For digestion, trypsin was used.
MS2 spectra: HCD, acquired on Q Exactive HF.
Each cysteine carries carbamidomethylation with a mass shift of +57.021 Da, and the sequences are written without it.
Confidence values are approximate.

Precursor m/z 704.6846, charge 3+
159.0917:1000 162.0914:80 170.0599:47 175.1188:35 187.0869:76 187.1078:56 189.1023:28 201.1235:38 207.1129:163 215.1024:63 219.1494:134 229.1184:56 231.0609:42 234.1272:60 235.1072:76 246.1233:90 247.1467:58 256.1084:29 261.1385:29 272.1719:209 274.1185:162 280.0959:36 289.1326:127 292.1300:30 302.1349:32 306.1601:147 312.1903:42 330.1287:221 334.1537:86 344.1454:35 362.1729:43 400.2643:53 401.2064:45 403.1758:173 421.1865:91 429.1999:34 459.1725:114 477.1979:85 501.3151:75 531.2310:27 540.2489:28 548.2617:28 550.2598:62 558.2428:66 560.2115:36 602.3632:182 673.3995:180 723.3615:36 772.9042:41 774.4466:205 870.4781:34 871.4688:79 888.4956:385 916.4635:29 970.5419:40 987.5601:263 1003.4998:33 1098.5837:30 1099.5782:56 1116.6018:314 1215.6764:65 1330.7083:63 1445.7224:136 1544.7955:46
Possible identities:
* GDP[Oxidation]GAPGVDSSIEGPTGLKGER 0.15
* GDPGAP[Oxidation]GVDSSIEGPTGLKGER 0.15
Assignments for the first candidate:
175.1188 → y1
602.3632 → y5
723.3615 → y14^2
772.9042 → y15^2
1330.7083 → y13
1445.7224 → y14
1544.7955 → y15